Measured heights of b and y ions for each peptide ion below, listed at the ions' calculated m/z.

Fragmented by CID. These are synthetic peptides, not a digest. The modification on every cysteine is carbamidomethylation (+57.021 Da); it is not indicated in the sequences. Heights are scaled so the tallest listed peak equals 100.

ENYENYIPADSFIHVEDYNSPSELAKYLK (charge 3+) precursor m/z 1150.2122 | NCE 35
706.875 1 y12^2
764.388 1 y13^2
813.305 2 b6
864.519 1 y7
926.389 4 b7
946.973 4 y16^2
1003.515 2 y17^2
1048.604 2 y9
1077.049 1 y18^2
1100.479 1 b18^2
1120.565 4 y19^2
1178.079 2 y20^2
1262.124 100 y22^2
1318.666 20 y23^2
1400.197 7 y24^2
1412.742 2 y12
1414.122 1 b24^2
1457.219 10 y25^2
1513.688 2 b26^2
1521.740 4 y26^2
1603.272 1 y27^2

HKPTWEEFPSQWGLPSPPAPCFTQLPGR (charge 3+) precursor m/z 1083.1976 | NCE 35
329.193 5 y3
442.277 2 y4
538.271 5 y9^2
570.336 1 y5
622.316 2 y11^2
650.341 1 b5
671.383 100 y6
684.323 2 b11^2
714.359 1 y13^2
762.885 38 y14^2
777.362 6 b12^2
779.383 3 b6
805.873 10 b13^2
818.452 4 y7
819.427 6 y15^2
862.415 59 b14^2
908.426 4 b7
910.941 6 b15^2
940.977 10 y17^2
954.457 31 b16^2
978.483 2 y8
1002.984 3 b17^2
1005.007 2 y18^2
1048.523 2 y19^2
1051.510 4 b18^2
1055.495 15 b8
1075.535 14 y9
1097.049 3 y20^2
1135.555 2 b20^2
1146.572 4 y10
1152.547 2 b9
1170.583 5 y21^2
1215.570 2 b21^2
1235.105 1 y22^2
1239.579 2 b10
1243.625 10 y11
1289.105 3 b22^2
1339.628 2 b23^2
1340.678 30 y12
1367.638 5 b11
1392.666 1 y24^2
1403.658 5 b24^2
1427.710 5 y13
1460.200 31 b25^2
1491.716 5 y26^2
1508.726 2 b26^2
1524.763 54 y14
1537.237 3 b27^2
1553.717 4 b12
1555.763 2 y27^2
1610.739 3 b13
1637.847 1 y15
1694.868 4 y16
1723.823 23 b14
1907.907 6 b16

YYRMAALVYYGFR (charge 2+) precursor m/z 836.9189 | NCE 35
322.187 3 y2
327.134 13 b2
379.209 8 y3
435.221 2 b7^2
459.248 5 y7^2
483.235 30 b3
484.755 5 b8^2
530.285 3 y9^2
542.272 16 y4
566.286 2 b9^2
595.805 2 y10^2
614.276 8 b4
647.818 7 b10^2
673.856 26 y11^2
676.329 2 b11^2
685.313 10 b5
705.336 56 y5
749.863 8 b12^2
755.387 15 y12^2
756.350 11 b6
804.404 75 y6
869.434 26 b7
917.488 41 y7
968.502 54 b8
988.525 56 y8
1059.562 67 y9
1131.566 39 b9
1190.603 100 y10
1294.629 25 b10
1351.650 21 b11
1498.719 25 b12

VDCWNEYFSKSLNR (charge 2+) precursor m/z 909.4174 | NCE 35
289.162 2 y2
375.133 5 b3
402.246 6 y3
489.278 27 y4
561.213 2 b4
617.373 8 y5
629.315 3 y10^2
675.255 3 b5
704.405 30 y6
722.354 8 y11^2
802.370 100 y12^2
804.298 7 b6
822.362 1 b13^2
851.473 29 y7
859.883 11 y13^2
967.361 3 b7
1014.537 29 y8
1114.430 4 b8
1143.579 12 y9
1201.462 2 b9
1257.622 15 y10
1329.557 2 b10
1416.589 2 b11
1443.702 4 y11
1529.673 1 b12
1643.716 2 b13

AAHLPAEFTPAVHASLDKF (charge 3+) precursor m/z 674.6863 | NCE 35
280.140 13 b3
281.161 2 b6^2
294.181 4 y2
393.224 15 b4
409.208 4 y3
419.216 2 b8^2
469.740 4 b9^2
490.277 1 b5
518.267 2 b10^2
522.292 2 y4
542.793 12 y10^2
553.785 3 b11^2
561.314 2 b6
593.317 7 y11^2
603.319 2 b12^2
609.324 5 y5
666.851 2 y12^2
680.361 2 y6
690.357 4 b7
707.367 3 b14^2
731.372 3 y13^2
750.883 2 b15^2
766.891 2 y14^2
807.425 5 b16^2
815.417 100 y15^2
817.420 11 y7
837.425 5 b8
864.939 11 b17^2
871.959 21 y16^2
916.489 2 y8
928.986 10 b18^2
938.473 7 b9
940.489 5 y17^2
1084.579 13 y10
1106.563 1 b11
1185.626 2 y11
1205.631 2 b12

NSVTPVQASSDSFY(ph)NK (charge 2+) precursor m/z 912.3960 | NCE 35
261.156 1 y2
301.151 9 b3
402.198 16 b4
499.251 1 b5
504.185 11 y3
598.320 5 b6
613.740 1 y10^2
651.254 6 y4
711.800 26 y12^2
726.378 5 b7
738.286 16 y5
762.324 40 y13^2
797.415 7 b8
811.859 14 y14^2
853.313 7 y6
855.375 9 y15^2
884.447 12 b9
940.345 10 y7
971.479 2 b10
1027.377 26 y8
1086.506 10 b11
1098.414 25 y9
1173.538 4 b12
1226.473 3 y10
1320.607 6 b13
1325.541 3 y11
1422.594 100 y12
1523.641 30 y13
1563.636 4 b14
1677.679 2 b15

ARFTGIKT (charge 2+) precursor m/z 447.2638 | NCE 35
248.160 8 y2
387.735 5 b7^2
476.262 2 b4
533.283 4 b5
646.367 100 b6
666.382 1 y6
774.462 12 b7

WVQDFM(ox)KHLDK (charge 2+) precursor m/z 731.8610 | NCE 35
262.140 7 y2
286.155 13 b2
375.224 10 y3
414.214 7 b3
512.283 37 y4
529.241 20 b4
544.753 7 b8^2
589.287 30 y9^2
601.295 17 b9^2
638.821 17 y10^2
640.378 13 y5
658.808 100 b10^2
676.309 10 b5
787.413 7 y6
823.344 3 b6
934.482 23 y7
951.439 13 b7
1049.508 27 y8
1177.567 23 y9
1201.582 17 b9
1316.609 7 b10